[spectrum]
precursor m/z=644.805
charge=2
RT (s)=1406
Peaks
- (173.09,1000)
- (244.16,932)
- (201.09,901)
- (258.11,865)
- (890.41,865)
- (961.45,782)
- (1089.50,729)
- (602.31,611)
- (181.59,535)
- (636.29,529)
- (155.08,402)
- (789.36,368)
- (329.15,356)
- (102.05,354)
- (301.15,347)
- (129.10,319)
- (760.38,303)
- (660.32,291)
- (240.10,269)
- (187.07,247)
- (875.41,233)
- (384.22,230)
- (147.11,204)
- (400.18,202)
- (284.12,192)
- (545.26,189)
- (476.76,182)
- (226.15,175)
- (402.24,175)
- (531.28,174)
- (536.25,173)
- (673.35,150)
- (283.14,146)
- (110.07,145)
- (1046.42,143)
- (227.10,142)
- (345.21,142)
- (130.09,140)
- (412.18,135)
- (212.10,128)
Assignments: 147.11 is y1 +K, 602.31 is y5, 673.35 is y6 +A, 760.38 is y7 +S, 875.41 is y8 +D, 130.09 is y1-17, 129.10 is a2, 636.29 is precursor-17^2, 102.05 is immonium E
Leading candidate: VGEQDSAPTQEK
Chance of being right: 90%
Mods: none
Elemental formula: C52H85N15O23
Calculated mass: 1287.5943 Da
From protein: Sorbin and SH3 domain-containing protein 1 (SORBS1, Q9BX66)
Organism: Homo sapiens
Precursor neutral mass: 1287.595 Da
Stretches of unproven order: V1-Q4, P8-E11

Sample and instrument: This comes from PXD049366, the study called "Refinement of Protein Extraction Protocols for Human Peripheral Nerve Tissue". The sample was prepared from Homo sapiens. The proteins were cleaved with trypsin. Instrument = Orbitrap Eclipse; fragmentation = HCD.